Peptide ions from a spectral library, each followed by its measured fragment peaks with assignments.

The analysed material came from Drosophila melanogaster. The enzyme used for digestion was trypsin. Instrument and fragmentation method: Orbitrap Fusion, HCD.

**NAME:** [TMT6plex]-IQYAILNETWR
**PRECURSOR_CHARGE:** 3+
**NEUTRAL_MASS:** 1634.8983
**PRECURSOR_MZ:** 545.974
mass/charge  INTENSITY  assignment
136.076  30  immonium Y
138.055  11
158.092  4  y1-NH3
159.092  8  immonium W
175.119  15  y1
187.108  3
199.181  3
202.053  6
215.139  16
219.080  8
228.134  5  internal LN
230.170  12  tag ion
233.132  6
236.160  4
244.093  5  internal NE
260.139  3  internal TW-CO
277.678  3
279.137  15
286.176  8
288.134  4  internal TW
301.207  6
315.194  4
315.259  6  a1
327.145  3
343.254  19  b1
344.171  10  y2-NH3
350.174  3
357.739  3
360.281  6
361.198  9  y2
371.736  4
376.275  4
414.291  8
443.318  4  a2
445.219  4  y3-NH3
462.246  19  y3
464.270  4
471.312  82  b2
491.318  5
514.321  14
515.339  7
572.360  8
573.278  4  y4-H2O
591.289  16  y4
601.387  4
606.381  19  a3
628.378  3
629.382  97
634.376  85  b3
677.418  14  a4
688.304  11  y5-NH3
705.332  61  y5
705.413  100  b4
714.471  24
716.300  7
742.466  62
785.508  3
790.503  5  a5
801.388  7  y6-NH3
813.503  43
818.416  48  y6
818.497  31  b5
914.552  4  b6-NH3
931.500  19  y7
Probability correct: 0.99

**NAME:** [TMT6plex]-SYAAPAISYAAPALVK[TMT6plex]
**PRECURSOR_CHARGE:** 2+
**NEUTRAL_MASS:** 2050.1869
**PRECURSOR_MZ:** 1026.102
mass/charge  INTENSITY  assignment
136.075  7  immonium Y
141.102  4  internal AP-CO
169.097  18  internal AP
173.149  4
186.152  5
188.159  4
230.169  73  tag ion
240.133  6  internal AAP
248.180  4
254.185  4
282.180  16  internal PAI
289.206  9  a1
316.217  5
317.201  31  b1
322.139  5  internal SYA
343.253  5
344.212  23
351.201  5
353.217  4  internal APAI
376.274  59  y1
393.176  5  internal SYAA
447.257  14
452.270  17  a2
462.254  4  b2-H2O
475.252  31
475.342  27  y2
480.264  50  b2
518.294  9
523.306  24  a3
546.289  58
551.301  100  b3
561.265  4
588.426  19  y3
594.343  22  a4
603.311  6  internal PAISYA
622.338  100  b4
656.338  4
659.462  5  y4
674.349  6
681.357  16
709.352  52
719.390  7  b5
756.516  90  y5
762.432  8  a6
790.427  32  b6
794.441  4
822.436  17
827.553  27  y6
875.516  6  a7
898.589  14  y7
903.511  20  b7
972.532  7  b8-H2O
990.543  14  b8
1061.652  7  y8
1135.594  5  b9-H2O
1136.600  5  b9-H2O iso1
1148.684  12  y9
1153.604  6  b9
1224.643  11  b10
1225.646  13  b10 iso1
1295.679  10  b11
1296.681  13  b11 iso1
1429.856  9  y12
1430.860  13  y12 iso1
Probability correct: 0.99

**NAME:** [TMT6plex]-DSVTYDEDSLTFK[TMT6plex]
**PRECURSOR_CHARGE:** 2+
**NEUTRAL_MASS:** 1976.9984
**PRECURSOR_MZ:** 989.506
mass/charge  INTENSITY  assignment
166.086  7
176.159  6
188.159  8
204.086  5
230.169  100  tag ion
248.180  8
273.211  14
280.128  5
345.196  51  b1
359.212  5
376.274  58  y1
404.233  24  a2
432.228  60  b2
473.254  9
503.301  36  a3
513.286  6  b3-H2O
516.296  6
523.342  43  y2
531.296  44  b3
544.291  11
588.317  8
604.350  7  a4
614.333  12  b4-H2O
624.390  43  y3
631.323  21
632.344  35  b4
690.360  10
700.344  16
701.437  5
718.355  41
737.473  12  y4
767.411  6  a5
777.394  6  b5-H2O
795.406  14  b5
824.506  39  y5
910.433  50  b6
918.452  5
939.531  9  y6
946.447  9
967.995  5
980.498  4  precursor-H2O++
981.000  13
1003.467  9
1039.474  10  b7
1050.563  5  y7-H2O
1068.574  17  y7
1074.505  9
1154.501  34  b8
1183.602  11  y8
1223.522  6  b9-H2O
1241.533  16  b9
1260.567  8
1337.608  6
1346.665  8  y9
1347.666  8  y9 iso1
1354.613  6  b10
1355.622  7  b10 iso1
1438.659  6
1447.709  9  y10
1448.713  11  y10 iso1
1456.665  5
1634.815  6
1820.877  7
1821.877  11
Probability correct: 0.99